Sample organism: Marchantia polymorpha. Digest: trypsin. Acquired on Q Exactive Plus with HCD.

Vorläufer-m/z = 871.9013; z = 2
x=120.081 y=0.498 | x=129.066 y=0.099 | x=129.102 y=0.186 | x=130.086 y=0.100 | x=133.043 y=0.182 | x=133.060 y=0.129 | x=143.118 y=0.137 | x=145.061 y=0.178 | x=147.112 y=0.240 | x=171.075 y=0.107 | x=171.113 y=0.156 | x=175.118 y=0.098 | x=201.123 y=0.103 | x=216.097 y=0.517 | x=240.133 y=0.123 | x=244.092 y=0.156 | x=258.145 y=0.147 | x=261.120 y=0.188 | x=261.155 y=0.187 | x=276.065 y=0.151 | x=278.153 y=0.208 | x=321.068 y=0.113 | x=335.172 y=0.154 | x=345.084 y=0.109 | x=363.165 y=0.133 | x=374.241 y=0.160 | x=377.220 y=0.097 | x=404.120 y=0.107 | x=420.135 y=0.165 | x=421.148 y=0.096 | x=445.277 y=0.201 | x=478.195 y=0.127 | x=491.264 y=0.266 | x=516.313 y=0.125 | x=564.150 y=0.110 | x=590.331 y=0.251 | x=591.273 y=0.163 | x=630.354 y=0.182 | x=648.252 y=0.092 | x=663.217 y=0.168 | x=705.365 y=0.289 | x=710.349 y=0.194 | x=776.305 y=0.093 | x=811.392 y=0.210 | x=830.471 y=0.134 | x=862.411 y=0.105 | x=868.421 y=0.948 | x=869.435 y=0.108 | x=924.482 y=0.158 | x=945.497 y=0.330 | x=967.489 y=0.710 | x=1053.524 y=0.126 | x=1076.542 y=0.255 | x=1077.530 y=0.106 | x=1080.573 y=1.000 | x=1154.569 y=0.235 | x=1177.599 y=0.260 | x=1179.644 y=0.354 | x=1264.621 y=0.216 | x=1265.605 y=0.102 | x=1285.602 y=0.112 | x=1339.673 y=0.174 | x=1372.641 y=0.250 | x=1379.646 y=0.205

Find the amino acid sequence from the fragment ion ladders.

The precursor m/z of 871.9013 at charge 2+ translates to a neutral mass of 1741.788 Da.

y series, C-terminal end first, starting from the mass of water plus a proton (19.018):
y1 147.112: +128.094 = K
y2 278.153: +131.041 = M
y3 377.220: +99.067 = V
y4 491.264: +114.044 = N
y5 590.331: +99.067 = V
y6 705.365: +115.034 = D
y7 868.421: +163.056 = Y
y8 967.489: +99.068 = V
y9 1080.573: +113.084 = L/I
y10 1179.644: +99.071 = V
y11 1339.673: +160.029 = C(+57.02)
What is left from the last y ion to MH+: 403.12 = an unassigned stretch

b series from the N-terminal end, starting value H+ (1.007):
b(n) 129.066: +128.059 = a gap consistent with Q, or A + G
b(n) 244.092: +115.026 = D
b(n) 404.120: +160.028 = C(+57.02)
b(n) 564.150: +160.030 = C(+57.02)
b(n) 663.217: +99.067 = V
b(n) 776.305: +113.088 = L/I

The steps fix (128.059 Da)DC[+57.0215]C[+57.0215]VLVYDVNVMK, where a mass stands for residues that they leave open. Read L as L or I.

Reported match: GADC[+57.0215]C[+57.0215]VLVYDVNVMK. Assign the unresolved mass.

GA accounts for the 128.059 gap (calc. 128.059).
Peptide mass: 1741.784 Da (calculated).

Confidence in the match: firm, 99%
Ions assigned:
- 147.112: y1+
- 278.153: y2+
- 377.220: y3+
- 491.264: y4+
- 590.331: y5+
- 705.365: y6+
- 868.421: y7+
- 967.489: y8+
- 1080.573: y9+
- 1179.644: y10+
- 1339.673: y11+
- 129.066: b2+
- 244.092: b3+
- 404.120: b4+
- 564.150: b5+
- 663.217: b6+
- 776.305: b7+
- 129.102: y1-H2O+
- 130.086: y1-NH3+
- 216.097: a3+
- 276.065: internal-DC[+57.0215]
- 321.068: internal-C[+57.0215]C[+57.0215]
- 420.135: internal-C[+57.0215]C[+57.0215]V
- 133.043: immonium C(cam)